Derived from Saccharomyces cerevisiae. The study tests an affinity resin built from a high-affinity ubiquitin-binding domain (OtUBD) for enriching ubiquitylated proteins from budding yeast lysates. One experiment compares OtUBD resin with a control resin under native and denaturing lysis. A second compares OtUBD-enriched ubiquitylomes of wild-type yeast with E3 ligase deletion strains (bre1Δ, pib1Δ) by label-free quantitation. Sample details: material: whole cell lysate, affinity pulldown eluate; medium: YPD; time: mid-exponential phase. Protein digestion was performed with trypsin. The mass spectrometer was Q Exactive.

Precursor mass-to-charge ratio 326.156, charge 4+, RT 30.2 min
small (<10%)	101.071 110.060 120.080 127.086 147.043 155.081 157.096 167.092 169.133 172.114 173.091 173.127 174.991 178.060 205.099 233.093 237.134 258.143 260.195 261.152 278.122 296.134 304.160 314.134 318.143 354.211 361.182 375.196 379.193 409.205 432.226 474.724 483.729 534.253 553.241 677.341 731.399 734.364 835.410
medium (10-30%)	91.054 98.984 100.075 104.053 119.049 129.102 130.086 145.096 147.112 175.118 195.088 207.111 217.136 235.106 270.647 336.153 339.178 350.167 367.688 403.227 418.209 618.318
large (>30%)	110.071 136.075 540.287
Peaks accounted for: 175.118 -> y1+ +R; 304.160 -> y2+ +E; 403.227 -> y3+ +V; 540.287 -> y4+ +H; 270.647 -> y4++; 677.341 -> y5+ +H; 339.178 -> y5++; 734.364 -> y6+ +G; 367.688 -> y6++; 835.410 -> y7+ +T; 418.209 -> y7++; 483.729 -> y8++ +M; 534.253 -> y9++ +T; 235.106 -> b2+ +YA; 336.153 -> b3+ +T; 409.205 -> y7-H2O++; 474.724 -> y8-H2O++; 318.143 -> b3-H2O+; 207.111 -> a2+; 145.096 -> int AT-CO; 155.081 -> int AT-H2O; 167.092 -> int GH-CO; 173.091 -> int AT; 195.088 -> int GH; 205.099 -> int TM-CO; 233.093 -> int TM; 237.134 -> int HV; 278.122 -> int TGH-H2O; 296.134 -> int TGH; 104.053 -> immonium M; 110.071 -> immonium H; 136.075 -> immonium Y
Peptide candidates:
- YATMTGHHVER - 99%
PTMs: none; Molecular formula: C55H84N18O17S; Calculated mass: 1300.5983 Da; Explained intensity: 64%; Bonds covered: 9 of 10; Protein: Isoleucine--tRNA ligase, cytoplasmic (ILS1, P09436); Residues the ladder does not order: Y1-A2